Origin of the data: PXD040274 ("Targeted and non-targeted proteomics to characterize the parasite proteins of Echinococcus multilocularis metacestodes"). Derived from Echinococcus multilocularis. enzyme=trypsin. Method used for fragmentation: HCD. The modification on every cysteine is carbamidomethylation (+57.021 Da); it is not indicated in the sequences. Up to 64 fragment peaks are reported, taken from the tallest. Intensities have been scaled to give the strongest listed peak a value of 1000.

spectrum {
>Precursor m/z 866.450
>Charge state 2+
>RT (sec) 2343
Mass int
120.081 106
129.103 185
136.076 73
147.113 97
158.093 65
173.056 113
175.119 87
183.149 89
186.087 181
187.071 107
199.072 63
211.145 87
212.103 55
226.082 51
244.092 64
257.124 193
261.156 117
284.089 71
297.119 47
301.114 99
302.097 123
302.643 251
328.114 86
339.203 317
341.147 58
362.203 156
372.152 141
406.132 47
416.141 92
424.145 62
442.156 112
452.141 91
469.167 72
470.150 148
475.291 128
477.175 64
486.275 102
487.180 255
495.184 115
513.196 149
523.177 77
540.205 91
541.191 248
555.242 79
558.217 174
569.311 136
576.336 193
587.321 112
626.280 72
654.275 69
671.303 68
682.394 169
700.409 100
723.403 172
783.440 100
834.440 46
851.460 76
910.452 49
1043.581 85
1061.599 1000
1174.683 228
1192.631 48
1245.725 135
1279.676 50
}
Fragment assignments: immonium F = 120.081 | y1-18 = 129.103 | y1 = 147.113 | internal NA-28 = 158.093 | b2 = 173.056 | internal LP-28 = 183.149 | internal NA = 186.087 | internal GE = 187.071 | internal LP = 211.145 | internal EN-18 = 226.082 | internal EN = 244.092 | internal NAA = 257.124 | y2 = 261.156 | b3-18 = 284.089 | internal GEN = 301.114 | b3 = 302.097 | internal PLQ = 339.203 | y3 = 362.203 | internal GENA = 372.152 | b4 = 416.141 | b5-18 = 469.167 | b5-17 = 470.150 | y4 = 475.291 | internal PLQF = 486.275 | b5 = 487.180 | b6-18 = 540.205 | b6-17 = 541.191 | b6 = 558.217 | y5 = 576.336 | internal PLQFT = 587.321 | b7-17 = 654.275 | b7 = 671.303 | y6 = 723.403 | y7-17 = 834.440 | y7 = 851.460 | y9-18 = 1043.581 | y9 = 1061.599 | y10 = 1174.683 | y11 = 1245.725
Top candidate: DGENAALPLQFTLTNK [confident, 99%]
Modified residues: none
Formula: C76H122N20O26
Share of listed intensity explained: 72%
Bond coverage: 13 of 15
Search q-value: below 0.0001
Organism: Echinococcus multilocularis
Neutral mass: 1730.885 Da